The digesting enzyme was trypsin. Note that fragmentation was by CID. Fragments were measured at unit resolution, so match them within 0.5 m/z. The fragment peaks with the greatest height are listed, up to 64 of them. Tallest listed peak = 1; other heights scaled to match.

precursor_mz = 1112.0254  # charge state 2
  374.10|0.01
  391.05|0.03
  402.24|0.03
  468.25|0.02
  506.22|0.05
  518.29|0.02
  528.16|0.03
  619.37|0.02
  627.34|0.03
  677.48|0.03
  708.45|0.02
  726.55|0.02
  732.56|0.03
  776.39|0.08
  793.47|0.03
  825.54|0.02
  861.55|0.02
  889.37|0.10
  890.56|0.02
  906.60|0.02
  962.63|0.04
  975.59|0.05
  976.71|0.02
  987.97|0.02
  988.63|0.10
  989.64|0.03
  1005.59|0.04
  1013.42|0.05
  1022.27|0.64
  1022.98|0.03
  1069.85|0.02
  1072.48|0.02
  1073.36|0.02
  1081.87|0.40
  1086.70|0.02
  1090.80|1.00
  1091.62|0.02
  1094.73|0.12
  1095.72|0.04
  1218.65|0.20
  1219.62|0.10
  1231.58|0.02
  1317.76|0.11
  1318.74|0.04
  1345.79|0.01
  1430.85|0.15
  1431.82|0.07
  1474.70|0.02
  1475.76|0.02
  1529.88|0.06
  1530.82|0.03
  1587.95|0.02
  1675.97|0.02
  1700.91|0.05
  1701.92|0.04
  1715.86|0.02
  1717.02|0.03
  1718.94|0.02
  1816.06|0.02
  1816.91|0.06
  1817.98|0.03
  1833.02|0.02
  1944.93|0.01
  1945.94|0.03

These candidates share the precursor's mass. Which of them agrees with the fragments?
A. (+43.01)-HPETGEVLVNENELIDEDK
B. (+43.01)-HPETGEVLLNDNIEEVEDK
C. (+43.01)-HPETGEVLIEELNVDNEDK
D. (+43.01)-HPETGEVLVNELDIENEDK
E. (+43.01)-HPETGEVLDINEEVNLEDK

A

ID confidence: 90%
Annotation:
  1022.27 y18++
  1218.65 y10
  1430.85 y12
  1317.76 y11
  988.63 b9-NH3
  1219.62 y10 iso1
  776.39 b7-NH3
  1431.82 y12 iso1
  1816.91 y16
  1529.88 y13
  506.22 y4
  975.59 y8
  1700.91 b15-NH3
  1318.74 y11 iso1
  1005.59 b9
  1701.92 b15-NH3 iso1
  1945.94 y17
  1530.82 y13 iso1
  793.47 b7
  732.56 y6
  989.64 b9-NH3 iso1
  1817.98 y16 iso1
  1715.86 y15
  1474.70 b13-NH3
  1833.02 b16
  976.71 y8 iso1
  619.37 y5
  861.55 y7
  906.60 b8
  1475.76 b13-NH3 iso1